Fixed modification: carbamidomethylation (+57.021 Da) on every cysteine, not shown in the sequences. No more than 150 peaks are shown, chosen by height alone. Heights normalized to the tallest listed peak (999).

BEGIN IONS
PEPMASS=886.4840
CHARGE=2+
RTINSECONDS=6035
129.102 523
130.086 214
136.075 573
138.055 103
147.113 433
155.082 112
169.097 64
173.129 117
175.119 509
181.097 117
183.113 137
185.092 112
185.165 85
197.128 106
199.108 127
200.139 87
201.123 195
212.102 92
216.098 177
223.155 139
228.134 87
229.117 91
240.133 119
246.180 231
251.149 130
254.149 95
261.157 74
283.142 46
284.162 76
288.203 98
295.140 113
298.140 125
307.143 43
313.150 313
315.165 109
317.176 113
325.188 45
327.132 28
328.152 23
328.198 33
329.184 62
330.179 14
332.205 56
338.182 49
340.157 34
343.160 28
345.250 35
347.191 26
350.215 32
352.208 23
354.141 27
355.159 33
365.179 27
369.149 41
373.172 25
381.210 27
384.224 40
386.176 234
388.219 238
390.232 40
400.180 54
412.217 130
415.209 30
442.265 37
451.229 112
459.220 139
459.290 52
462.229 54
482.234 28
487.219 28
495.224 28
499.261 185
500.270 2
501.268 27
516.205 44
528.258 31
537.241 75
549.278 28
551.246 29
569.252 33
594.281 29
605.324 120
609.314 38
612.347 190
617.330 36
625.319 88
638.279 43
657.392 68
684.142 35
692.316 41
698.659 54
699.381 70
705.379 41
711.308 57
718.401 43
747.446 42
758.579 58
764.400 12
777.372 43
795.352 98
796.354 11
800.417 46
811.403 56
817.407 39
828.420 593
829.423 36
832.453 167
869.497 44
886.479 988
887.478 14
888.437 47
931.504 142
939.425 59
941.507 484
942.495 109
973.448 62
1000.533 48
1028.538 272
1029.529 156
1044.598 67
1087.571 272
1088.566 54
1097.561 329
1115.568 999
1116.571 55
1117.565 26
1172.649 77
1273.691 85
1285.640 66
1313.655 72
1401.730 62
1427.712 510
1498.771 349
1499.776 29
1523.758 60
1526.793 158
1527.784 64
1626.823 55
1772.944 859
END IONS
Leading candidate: RNDIISEISSPTNVVK - almost certain
Precursor error: +3.3 ppm
Matched intensity: 48%
Species: Schistosoma mansoni
Neutral mass: 1770.953 Da
Residues the ladder does not order: R1-D3, P11-T12
Fragment ions:
* 147.113 = y1 +K
* 246.180 = y2 +V
* 345.250 = y3 +V
* 459.290 = y4 +N
* 657.392 = y6 +PT
* 1273.691 = y12
* 386.176 = b3 +RND
* 499.261 = b4 +I
* 612.347 = b5 +I
* 699.381 = b6 +S
* 828.420 = b7 +E
* 941.507 = b8 +I
* 1028.538 = b9 +S
* 1115.568 = b10 +S
* 1313.655 = b12 +PT
* 1427.712 = b13 +N
* 1526.793 = b14 +V
* 129.102 = y1-H2O
* 130.086 = y1-NH3
* 442.265 = y4-NH3
* 369.149 = b3-NH3
* 482.234 = b4-NH3
* 811.403 = b7-NH3
* 1097.561 = b10-H2O
* 549.278 = b10-H2O^2
* 1087.571 = a10
* 886.479 = p^2
* 295.140 = internal-PTN-H2O
* 313.150 = internal-PTN
* 315.165 = internal-TNV
* 343.160 = internal-NDI
* 373.172 = internal-SSPT
* 400.180 = internal-SPTN
* 412.217 = internal-PTNV
* 829.423 = b7 isotope
* 1088.566 = a10 isotope
* 1116.571 = b10 isotope
* 1117.565 = b10 2nd isotope
* 1527.784 = b14 isotope

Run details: Sample organism: Schistosoma mansoni. Sample conditions: material: male posterior third (back end); time: adult, 45 days after mouse infection; sex: male. The protease here was trypsin.